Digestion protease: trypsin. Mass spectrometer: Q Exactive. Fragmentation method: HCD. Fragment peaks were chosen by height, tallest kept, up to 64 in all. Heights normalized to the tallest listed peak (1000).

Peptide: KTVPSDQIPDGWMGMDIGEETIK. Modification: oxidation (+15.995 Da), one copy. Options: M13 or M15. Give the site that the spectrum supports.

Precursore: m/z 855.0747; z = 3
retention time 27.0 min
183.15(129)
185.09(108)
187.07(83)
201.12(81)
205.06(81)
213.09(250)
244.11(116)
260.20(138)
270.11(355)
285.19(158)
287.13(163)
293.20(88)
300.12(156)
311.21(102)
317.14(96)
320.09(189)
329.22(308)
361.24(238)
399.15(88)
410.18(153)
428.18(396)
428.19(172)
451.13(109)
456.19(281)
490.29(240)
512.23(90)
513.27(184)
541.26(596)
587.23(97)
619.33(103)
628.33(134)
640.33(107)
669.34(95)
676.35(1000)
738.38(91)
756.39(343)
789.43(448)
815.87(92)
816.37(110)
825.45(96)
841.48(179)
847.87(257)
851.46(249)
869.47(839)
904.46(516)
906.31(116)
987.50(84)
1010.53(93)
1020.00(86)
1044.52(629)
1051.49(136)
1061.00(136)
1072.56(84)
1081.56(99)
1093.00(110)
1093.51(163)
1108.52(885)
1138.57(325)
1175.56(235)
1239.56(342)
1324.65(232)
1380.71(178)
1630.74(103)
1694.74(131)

The evidence from y9 at 1051.49 and y10 at 1108.52 fits M15 and not M13. The site of modification is M15; the peptide is KTVPSDQIPDGWMGM[Oxidation]DIGEETIK.

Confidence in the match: near certain, 99%
Peaks accounted for: 185.09: int PS, 187.07: int GE, 201.12: int TV, 205.06: int GM[Oxidation], 213.09: int PD, 244.11: int GW, 260.20: y2, 270.11: int PDG, 300.12: int PSD, 311.21: b3-H2O, 320.09: int GM[Oxidation]D, 329.22: b3, 361.24: y3, 428.18: int PSDQ, 451.13: int MGM[Oxidation]D, 456.19: int PDGW, 490.29: y4, 541.26: int PSDQI, 587.23: int PDGWM, 619.33: y5, 628.33: b6, 676.35: y6, 738.38: b7-H2O, 756.39: b7, 789.43: y7, 815.87: y15-CH4SO²⁺, 816.37: y15-CH4SO²⁺ M+1, 841.48: a8, 847.87: y15²⁺, 851.46: b8-H2O, 869.47: b8, 904.46: y8, 987.50: y9-CH4SO, 1044.52: y10-CH4SO, 1051.49: y9, 1081.56: b10, 1108.52: y10, 1138.57: b11, 1175.56: y11-CH4SO, 1239.56: y11, 1324.65: b12, 1630.74: y15-CH4SO, 1694.74: y15